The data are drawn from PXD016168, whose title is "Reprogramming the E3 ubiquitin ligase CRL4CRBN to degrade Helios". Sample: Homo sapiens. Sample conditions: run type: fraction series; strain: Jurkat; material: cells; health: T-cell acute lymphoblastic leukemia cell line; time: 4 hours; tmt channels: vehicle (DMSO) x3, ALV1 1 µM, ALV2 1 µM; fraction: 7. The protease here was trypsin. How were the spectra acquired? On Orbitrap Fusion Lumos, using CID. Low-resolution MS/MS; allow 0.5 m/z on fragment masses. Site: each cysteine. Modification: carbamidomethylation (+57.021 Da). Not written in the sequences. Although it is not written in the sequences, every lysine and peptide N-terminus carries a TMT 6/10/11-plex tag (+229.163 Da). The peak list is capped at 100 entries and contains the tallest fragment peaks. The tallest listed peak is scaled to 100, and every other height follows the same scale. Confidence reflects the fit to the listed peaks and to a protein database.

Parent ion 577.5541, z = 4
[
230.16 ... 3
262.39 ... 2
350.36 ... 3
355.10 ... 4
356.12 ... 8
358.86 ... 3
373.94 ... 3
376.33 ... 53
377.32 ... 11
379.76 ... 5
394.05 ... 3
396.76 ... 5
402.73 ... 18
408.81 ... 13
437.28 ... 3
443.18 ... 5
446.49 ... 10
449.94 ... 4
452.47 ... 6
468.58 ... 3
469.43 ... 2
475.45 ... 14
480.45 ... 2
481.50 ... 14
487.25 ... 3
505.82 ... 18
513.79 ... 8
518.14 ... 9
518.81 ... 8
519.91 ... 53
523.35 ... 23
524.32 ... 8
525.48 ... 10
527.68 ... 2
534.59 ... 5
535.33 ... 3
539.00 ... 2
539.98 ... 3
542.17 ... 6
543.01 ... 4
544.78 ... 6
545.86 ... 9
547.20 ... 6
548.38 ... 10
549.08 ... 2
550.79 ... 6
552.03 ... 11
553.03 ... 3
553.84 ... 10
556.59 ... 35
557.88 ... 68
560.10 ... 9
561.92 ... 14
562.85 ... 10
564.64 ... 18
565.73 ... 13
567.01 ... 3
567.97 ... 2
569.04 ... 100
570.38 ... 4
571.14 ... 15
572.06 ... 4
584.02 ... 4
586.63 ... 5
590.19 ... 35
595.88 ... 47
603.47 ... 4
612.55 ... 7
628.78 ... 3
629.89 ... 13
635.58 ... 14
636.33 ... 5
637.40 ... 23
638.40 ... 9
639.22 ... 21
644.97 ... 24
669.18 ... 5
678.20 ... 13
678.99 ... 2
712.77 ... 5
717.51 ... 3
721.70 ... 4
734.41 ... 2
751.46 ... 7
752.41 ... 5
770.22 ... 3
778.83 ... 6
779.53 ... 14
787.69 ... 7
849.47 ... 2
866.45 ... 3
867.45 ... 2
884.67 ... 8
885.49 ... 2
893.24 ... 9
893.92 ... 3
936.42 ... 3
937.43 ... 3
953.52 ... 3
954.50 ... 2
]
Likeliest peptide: RAPSSVAHTSMSDNGGFK (confident, 99%)
Modifications: only the fixed ones
Chemical formula: C92[13C]8H161N27[15N]2O31S
Calculated mass: 2306.1843 Da
Error: +1.3 ppm
Share of listed intensity explained: 49%
Organism: Homo sapiens
Stretches of unproven order: R1-S4, S5-T9
Annotation:
b9^2 569.04
b14^3 557.88
b13^3 519.91
y1 376.33
b16^3 595.88
y14^3 556.59
b17^3 644.97
y2 523.35
y4 637.40
b12^3 481.50
b10^3 408.81
b11^2 678.20
y1+i 377.32
b16^2 893.24
y4+i 638.40
y2+i 524.32
y5 751.46
y6 866.45
y7 953.52
y7+i 954.50